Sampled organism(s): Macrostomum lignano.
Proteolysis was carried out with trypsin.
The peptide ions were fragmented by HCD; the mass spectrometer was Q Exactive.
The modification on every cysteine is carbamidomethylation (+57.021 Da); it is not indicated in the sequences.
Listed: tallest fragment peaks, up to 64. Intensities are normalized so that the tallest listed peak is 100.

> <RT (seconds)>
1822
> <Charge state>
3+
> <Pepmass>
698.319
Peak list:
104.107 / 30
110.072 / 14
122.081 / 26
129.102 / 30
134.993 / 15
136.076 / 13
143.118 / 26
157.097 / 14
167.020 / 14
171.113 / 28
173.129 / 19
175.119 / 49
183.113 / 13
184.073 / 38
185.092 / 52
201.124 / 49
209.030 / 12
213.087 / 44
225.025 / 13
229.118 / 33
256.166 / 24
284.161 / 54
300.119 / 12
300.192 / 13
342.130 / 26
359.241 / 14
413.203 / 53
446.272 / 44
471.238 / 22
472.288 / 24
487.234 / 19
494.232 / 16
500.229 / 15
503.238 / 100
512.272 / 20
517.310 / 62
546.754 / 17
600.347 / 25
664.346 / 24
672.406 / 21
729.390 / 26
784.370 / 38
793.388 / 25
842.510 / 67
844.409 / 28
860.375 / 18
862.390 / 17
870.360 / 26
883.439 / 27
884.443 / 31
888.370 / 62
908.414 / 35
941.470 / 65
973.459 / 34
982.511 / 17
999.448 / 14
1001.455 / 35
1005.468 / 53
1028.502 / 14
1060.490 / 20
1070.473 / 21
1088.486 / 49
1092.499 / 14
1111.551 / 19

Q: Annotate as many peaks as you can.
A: 503.238 is y9++ | 941.470 is y9-CH4SO | 517.310 is y5 | 888.370 is b8 | 1005.468 is y9 | 413.203 is int(ISPD) | 1088.486 is b10 | 175.119 is y1 | 201.124 is a2 | 446.272 is y4 | 908.414 is y8 | 1001.455 is b9 | 973.459 is a9 | 229.118 is b2 | 870.360 is b8-H2O | 342.130 is int(PDE) | 729.390 is y7-CH4SO | 793.388 is y7 | 600.347 is y6-CH4SO | 664.346 is y6 | 471.238 is y9-CH4SO++ | 1070.473 is b10-H2O | 1060.490 is a10 | 860.375 is a8 | 546.754 is y10++ | 494.232 is y9-H2O++ | 359.241 is y3 | 1028.502 is y10-CH4SO | 1092.499 is y10 | 300.119 is int(SPD)

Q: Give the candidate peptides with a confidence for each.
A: LDEDRDGSISPDEM[Oxidation]ASALR 0.99

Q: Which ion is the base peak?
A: m/z 503.238 is due to y9++, that is, the last 9 residues (PDEMASALR), charge 2+.

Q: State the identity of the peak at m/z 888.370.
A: m/z 888.370 = b8; the first 8 residues (LDEDRDGS), charge 1+.

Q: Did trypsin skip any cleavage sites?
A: Number missed: 1, directly after R5.

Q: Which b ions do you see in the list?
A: b2, b8, b9 and b10.